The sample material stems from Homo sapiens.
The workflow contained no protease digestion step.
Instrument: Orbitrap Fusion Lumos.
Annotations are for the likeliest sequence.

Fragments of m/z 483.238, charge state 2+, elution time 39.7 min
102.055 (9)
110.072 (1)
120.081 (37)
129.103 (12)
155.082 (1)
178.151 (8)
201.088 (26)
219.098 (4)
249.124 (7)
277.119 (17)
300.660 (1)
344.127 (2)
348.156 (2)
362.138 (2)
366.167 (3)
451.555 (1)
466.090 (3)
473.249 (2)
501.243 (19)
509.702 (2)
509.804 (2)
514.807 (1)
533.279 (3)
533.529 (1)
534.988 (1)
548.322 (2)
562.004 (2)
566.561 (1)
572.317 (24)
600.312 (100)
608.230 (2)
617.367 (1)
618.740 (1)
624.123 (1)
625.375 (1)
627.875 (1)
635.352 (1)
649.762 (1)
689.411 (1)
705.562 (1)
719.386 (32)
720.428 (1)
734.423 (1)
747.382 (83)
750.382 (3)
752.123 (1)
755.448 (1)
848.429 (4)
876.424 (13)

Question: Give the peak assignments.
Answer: y2 (219.098), y3 (366.167), b5 (501.243), b6 (600.312), b6^2 (300.660), b7 (747.382), b8 (876.424), y2-H2O (201.088), y3-H2O (348.156), a5 (473.249), a6 (572.317), a7 (719.386), a8 (848.429), int(FE-CO) (249.124), int(FE) (277.119), imm E (102.055), imm F (120.081)

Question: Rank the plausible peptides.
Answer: RESGAVFEA (95%)

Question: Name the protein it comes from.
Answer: E3 ubiquitin-protein ligase HECTD1 (HECTD1, Q9ULT8), residues 133 to 141.